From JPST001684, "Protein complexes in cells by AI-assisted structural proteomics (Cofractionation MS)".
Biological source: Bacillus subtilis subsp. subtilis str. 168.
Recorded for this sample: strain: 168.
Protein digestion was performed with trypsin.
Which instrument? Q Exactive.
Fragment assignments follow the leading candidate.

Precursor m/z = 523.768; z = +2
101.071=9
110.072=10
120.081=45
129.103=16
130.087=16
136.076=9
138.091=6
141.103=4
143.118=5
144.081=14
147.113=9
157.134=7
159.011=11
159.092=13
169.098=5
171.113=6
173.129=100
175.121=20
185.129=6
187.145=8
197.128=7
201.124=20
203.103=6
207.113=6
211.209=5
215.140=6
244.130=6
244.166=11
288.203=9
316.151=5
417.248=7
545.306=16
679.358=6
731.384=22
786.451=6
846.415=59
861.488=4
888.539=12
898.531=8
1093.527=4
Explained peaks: 175.121 -> y1+, 288.203 -> y2+, 417.248 -> y3+, 545.306 -> y4+, 731.384 -> y5+, 846.415 -> y6+, 201.124 -> b2+, 316.151 -> b3+, 173.129 -> a2+, 101.071 -> immonium Q, 159.092 -> immonium W
Putative peptide: SLDWQELR
Confidence in the match: 99%
Modified residues: none
Formula: C46H71N13O15
Calculated monoisotopic mass: 1045.5193 Da
Matched intensity: 51%
Source protein: Uncharacterized protein YpoC (ypoC, P39789)
Order taken from the database: S1-L2